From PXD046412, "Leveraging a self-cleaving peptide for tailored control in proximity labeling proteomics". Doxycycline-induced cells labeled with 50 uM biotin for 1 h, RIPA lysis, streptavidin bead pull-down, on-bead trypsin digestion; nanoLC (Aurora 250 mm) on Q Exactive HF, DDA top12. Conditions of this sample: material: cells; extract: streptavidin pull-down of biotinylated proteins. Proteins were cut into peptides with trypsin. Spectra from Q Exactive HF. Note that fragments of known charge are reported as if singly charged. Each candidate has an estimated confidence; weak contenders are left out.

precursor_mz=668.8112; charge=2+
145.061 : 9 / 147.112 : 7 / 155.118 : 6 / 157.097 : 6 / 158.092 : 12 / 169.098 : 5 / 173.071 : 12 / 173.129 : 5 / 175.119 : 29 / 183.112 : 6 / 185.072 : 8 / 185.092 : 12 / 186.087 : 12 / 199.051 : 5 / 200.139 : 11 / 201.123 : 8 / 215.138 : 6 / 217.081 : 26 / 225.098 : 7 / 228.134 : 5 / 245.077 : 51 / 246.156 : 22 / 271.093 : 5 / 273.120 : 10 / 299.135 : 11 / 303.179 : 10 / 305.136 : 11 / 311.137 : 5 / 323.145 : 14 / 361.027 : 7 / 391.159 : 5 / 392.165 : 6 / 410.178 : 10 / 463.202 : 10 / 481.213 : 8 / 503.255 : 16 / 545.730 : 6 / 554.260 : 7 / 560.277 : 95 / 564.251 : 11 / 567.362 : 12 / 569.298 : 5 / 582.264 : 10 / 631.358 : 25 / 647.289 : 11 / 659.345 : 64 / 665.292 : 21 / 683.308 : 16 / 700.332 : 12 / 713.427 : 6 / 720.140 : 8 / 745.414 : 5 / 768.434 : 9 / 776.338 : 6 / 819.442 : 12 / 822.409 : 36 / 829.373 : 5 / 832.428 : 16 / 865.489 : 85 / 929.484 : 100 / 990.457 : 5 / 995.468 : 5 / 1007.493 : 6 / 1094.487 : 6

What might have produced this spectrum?
DEYPSNPM[+15.9949]VLR, 99%

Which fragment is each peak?
* 158.092 = y1-NH3
* 175.119 = y1
* 217.081 = a2
* 245.077 = b2
* 299.135 = internal-PSN
* 567.362 = y5-CH4SO
* 631.358 = y5
* 768.434 = y7-CH4SO
* 832.428 = y7
* 865.489 = y8-CH4SO
* 929.484 = y8

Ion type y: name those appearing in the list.
y1, y5, y7 and y8.

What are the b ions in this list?
b2.

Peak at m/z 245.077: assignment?
Peak m/z 245.077 -> b2: the first 2 residues (DE), charge 1+.

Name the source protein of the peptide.
Cell surface hyaluronidase CEMIP2 (CEMIP2, Q9UHN6), residues 1013 to 1023.